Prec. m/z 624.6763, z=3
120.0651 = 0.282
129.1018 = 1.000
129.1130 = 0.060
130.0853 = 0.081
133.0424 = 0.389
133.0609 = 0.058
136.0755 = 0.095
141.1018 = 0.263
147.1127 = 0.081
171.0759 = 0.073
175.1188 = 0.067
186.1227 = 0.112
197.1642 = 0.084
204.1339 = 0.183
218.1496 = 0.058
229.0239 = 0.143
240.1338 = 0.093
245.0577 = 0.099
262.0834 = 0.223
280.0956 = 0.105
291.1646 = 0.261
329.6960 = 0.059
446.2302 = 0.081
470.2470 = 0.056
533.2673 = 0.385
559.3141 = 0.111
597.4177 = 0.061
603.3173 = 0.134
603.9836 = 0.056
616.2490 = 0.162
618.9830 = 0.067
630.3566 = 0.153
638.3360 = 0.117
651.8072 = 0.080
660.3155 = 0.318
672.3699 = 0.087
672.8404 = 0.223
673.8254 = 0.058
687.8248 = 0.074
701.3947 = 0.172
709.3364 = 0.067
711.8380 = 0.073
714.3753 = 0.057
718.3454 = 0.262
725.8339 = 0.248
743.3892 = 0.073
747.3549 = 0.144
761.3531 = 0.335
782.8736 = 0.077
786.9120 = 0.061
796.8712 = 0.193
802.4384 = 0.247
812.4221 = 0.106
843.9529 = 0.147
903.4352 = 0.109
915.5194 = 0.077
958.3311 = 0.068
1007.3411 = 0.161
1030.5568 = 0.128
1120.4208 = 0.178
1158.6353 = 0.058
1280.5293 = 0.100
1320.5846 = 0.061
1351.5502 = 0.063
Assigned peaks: 175.1188 (y1) | 446.2302 (y4) | 559.3141 (y5) | 630.3566 (y6) | 701.3947 (y7) | 802.4384 (y8) | 915.5194 (y9) | 1030.5568 (y10) | 1158.6353 (y11) | 843.9529 (y16++) | 714.3753 (b6) | 470.2470 (b8-H2O++) | 129.1130 (imm. R)
Plausible peptides:
1. K(cam)DIDGKKDITAALAAER | 0.45
2. (cam)-KDIDGKKDITAALAAER | 0.25
3. KD(cam)IDGKKDITAALAAER | 0.05
4. KDIDGK(cam)KDITAALAAER | 0.05

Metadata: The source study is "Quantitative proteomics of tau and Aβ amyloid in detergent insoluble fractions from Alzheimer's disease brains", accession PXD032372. Derived from Homo sapiens. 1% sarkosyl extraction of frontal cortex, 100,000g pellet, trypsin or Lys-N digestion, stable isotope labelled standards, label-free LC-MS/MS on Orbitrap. The proteins were cleaved with Lys-N. Recorded with HCD fragmentation (instrument: Orbitrap Eclipse).